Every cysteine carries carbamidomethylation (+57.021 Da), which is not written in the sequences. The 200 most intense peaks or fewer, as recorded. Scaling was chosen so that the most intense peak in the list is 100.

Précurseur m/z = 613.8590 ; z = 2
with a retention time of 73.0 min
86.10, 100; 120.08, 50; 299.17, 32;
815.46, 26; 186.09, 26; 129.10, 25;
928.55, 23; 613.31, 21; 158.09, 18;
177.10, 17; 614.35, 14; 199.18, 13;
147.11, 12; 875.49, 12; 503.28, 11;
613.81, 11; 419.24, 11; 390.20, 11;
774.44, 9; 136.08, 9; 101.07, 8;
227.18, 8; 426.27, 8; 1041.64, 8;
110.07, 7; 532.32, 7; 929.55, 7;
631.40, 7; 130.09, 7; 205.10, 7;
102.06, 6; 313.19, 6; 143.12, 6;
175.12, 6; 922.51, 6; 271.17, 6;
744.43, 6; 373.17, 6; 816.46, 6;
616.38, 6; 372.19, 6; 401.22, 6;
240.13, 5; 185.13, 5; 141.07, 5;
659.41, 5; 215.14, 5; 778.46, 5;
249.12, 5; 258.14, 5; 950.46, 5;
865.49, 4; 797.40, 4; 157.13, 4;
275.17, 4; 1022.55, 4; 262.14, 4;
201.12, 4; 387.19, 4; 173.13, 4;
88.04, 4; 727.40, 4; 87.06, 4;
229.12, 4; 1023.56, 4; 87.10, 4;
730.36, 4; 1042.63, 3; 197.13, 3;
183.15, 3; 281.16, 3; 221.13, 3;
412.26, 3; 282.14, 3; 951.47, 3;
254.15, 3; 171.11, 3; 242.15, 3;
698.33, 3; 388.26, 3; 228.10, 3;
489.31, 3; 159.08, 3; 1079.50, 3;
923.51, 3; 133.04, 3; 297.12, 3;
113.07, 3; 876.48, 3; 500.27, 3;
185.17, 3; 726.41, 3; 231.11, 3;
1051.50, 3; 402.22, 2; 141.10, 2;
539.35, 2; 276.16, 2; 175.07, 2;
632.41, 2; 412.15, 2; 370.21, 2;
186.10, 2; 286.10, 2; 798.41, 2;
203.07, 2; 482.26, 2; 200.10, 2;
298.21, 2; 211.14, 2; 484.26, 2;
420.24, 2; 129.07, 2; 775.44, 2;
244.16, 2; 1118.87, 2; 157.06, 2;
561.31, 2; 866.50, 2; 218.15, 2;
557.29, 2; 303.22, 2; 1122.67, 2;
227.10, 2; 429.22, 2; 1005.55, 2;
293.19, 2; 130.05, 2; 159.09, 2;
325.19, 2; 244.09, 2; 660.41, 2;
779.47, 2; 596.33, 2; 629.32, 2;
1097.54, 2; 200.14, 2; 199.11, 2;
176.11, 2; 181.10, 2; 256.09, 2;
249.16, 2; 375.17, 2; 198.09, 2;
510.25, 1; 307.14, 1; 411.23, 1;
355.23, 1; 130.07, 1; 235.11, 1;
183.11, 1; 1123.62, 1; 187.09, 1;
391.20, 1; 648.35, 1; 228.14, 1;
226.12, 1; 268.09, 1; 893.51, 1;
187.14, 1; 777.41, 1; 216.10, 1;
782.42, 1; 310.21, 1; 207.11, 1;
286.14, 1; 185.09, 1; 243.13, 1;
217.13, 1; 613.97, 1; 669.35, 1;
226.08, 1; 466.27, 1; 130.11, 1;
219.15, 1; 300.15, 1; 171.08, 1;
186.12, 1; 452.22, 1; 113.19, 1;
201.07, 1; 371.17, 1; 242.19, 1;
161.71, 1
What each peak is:
* 147.11 = y1 +K
* 262.14 = y2 +D
* 390.20 = y3 +Q
* 503.28 = y4 +I
* 744.43 = y6 +QL
* 815.46 = y7 +A
* 928.55 = y8 +L
* 1041.64 = y9 +L
* 186.09 = b2 +NA
* 299.17 = b3 +L
* 412.26 = b4 +L
* 129.10 = y1-H2O
* 130.09 = y1-NH3
* 372.19 = y3-H2O
* 373.17 = y3-NH3
* 727.40 = y6-NH3
* 281.16 = b3-H2O
* 282.14 = b3-NH3
* 466.27 = b5-NH3
* 87.06 = a1
* 158.09 = a2
* 271.17 = a3
* 157.13 = int AL-CO
* 185.13 = int AL
* 199.18 = int LL-CO
* 200.10 = int AQ
* 216.10 = int QD-CO
* 227.18 = int LL
* 242.15 = int QL
* 244.09 = int QD
* 298.21 = int ALL
* 313.19 = int LAQ
* 355.23 = int QLI
* 426.27 = int LLAQ
* 86.10 = imm L/I
* 88.04 = imm D
* 101.07 = imm Q
* 87.10 = imm L/I 13C
* 187.09 = b2 13C
* 391.20 = y3 13C
* 816.46 = y7 13C
* 929.55 = y8 13C
Ranked matches:
1. NALLAQLIQDK | confident, 99%
Modified residues: none
Elemental formula: C54H95N15O17
Precursor error: +0.3 ppm
Bonds covered: 8 of 10
Protein match: Syntaxin-binding protein 1 (STXBP1, P61764)
Residues: 198-208
Taxon: Homo sapiens
Cleavage: one end was not made by the enzyme

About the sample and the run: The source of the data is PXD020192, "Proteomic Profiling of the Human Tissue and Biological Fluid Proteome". This one is from Homo sapiens. Pulverized frozen autopsy tissue extracted with 0.2% RapiGest in ammonium bicarbonate, pooled by tissue type, reduced with DTT, alkylated with iodoacetamide, trypsin digested; label-free LC-MS/MS on Q Exactive HF-X. The sample: material: frontal cortex; clinical group: normal. Cleaved with trypsin. Fragmented using HCD.